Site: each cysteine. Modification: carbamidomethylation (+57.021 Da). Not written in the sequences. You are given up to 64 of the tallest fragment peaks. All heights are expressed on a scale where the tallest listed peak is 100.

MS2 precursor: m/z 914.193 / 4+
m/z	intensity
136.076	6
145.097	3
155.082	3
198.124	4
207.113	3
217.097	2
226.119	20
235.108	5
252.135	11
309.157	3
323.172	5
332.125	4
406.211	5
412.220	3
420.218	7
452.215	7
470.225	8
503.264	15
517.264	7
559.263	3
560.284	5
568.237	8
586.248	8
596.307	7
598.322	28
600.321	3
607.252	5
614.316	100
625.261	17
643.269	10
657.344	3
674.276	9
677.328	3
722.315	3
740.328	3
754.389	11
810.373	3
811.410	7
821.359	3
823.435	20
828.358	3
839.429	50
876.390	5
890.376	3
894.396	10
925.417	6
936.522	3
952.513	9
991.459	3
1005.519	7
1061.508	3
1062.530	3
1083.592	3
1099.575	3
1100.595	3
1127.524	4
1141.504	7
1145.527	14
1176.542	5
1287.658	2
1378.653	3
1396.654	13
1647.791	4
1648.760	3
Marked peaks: 614.316 is y5, 839.429 is y7, 226.119 is internal-PQ, 625.261 is b8-H2O, 503.264 is internal-PPGPPG, 1145.527 is b14, 1396.654 is b17, 252.135 is internal-GPP, 894.396 is b11, 643.269 is b8, 952.513 is y8, 586.248 is b7, 568.237 is b7-H2O, 517.264 is y4, 420.218 is y7^2, 596.307 is y5-H2O, 136.076 is Y immonium, 876.390 is b11-H2O, 235.108 is internal-FS, 323.172 is internal-PQP, 406.211 is internal-PGPPG, 1647.791 is b20, 1127.524 is b14-H2O, 198.124 is internal-PQ-CO, 1099.575 is y9, 722.315 is b9-H2O, 309.157 is internal-GPPG, 991.459 is b12, 207.113 is internal-FS-CO, 155.082 is internal-GP, 1378.653 is b17-H2O, 740.328 is b9, 217.097 is internal-FS-H2O
Leading candidate: TGDSGPAGPPGPPGPPGPPGPPSGGYDFSFLPQPP[Oxidation]QEK, probability 0.40
Observed mass: 3652.743 Da

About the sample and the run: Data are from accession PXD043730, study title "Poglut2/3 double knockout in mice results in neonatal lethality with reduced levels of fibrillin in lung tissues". The biological source of the sample is Mus musculus. Cleavage enzyme: trypsin. The peptide ions were fragmented by HCD; the mass spectrometer was Q Exactive.